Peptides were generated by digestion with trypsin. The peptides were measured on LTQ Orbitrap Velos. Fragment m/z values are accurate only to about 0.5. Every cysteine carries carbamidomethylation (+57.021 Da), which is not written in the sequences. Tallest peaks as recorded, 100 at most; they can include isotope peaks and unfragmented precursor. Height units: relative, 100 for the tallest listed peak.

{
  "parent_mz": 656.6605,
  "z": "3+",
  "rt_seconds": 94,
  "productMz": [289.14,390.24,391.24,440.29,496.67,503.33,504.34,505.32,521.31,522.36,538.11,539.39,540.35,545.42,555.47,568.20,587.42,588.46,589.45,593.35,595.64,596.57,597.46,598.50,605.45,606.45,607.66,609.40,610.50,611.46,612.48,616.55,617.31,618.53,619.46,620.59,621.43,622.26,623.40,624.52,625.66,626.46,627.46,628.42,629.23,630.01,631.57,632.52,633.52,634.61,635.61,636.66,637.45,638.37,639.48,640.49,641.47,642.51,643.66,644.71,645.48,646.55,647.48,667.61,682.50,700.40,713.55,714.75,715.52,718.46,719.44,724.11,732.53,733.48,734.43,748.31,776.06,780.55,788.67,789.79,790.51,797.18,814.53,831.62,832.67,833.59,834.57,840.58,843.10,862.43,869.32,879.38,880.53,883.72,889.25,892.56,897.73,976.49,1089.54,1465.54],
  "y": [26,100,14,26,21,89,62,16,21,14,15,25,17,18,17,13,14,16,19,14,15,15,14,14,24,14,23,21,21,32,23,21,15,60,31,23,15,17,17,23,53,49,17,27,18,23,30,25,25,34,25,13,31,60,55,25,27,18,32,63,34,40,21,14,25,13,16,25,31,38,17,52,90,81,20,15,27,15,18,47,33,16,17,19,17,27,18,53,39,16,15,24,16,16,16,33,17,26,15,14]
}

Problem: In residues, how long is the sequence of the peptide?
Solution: The peptide has 18 residues.

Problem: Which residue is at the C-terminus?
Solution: Arginine [R].

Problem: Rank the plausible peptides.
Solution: LAVGYTLDE[Methyl]LM[Oxidation]NDITGGR (good, 85%); alternatively anything else (speculative, 15%)

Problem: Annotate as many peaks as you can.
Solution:
390.24  y4
732.53  y7
503.33  y5
618.53  y6 or b11++
840.58  b15++
625.66  y11++
789.79  b14++
843.10  y15++
718.46  b7
892.56  y16++
440.29  y8++
289.14  y3
976.49  b9
682.50  y12++
605.45  b6
879.38  y8
831.62  b15-H2O++
545.42  b10++
814.53  y14++
719.44  b7 isotope
897.73  b17++
880.53  y8 isotope
862.43  y8-NH3
1089.54  b10
391.24  y4 isotope
700.40  b7-H2O

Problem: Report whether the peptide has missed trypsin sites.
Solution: No missed cleavages.

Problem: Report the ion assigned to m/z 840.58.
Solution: The signal at m/z 840.58 is annotated b15++: the first 15 residues (LAVGYTLDELMNDIT), charge 2+.

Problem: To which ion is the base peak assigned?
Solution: The signal at m/z 390.24 corresponds to y4, namely the last 4 residues (TGGR), charge 1+.